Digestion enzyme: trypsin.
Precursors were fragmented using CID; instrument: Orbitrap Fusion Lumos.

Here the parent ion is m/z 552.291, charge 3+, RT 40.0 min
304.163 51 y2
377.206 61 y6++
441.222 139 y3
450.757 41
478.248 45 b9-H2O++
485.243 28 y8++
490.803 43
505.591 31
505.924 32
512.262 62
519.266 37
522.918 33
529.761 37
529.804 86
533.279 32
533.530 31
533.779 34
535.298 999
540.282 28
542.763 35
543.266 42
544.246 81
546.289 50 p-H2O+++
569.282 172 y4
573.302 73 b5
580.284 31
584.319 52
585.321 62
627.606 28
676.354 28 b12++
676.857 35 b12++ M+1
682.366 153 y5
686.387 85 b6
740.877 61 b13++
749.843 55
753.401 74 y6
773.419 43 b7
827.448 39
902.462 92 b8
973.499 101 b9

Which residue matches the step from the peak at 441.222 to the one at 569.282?
The gap amounts to 128.060; the matching residue is glutamine (Q) at residue mass 128.059.

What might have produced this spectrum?
- SRSLELSEALQHER: 0.99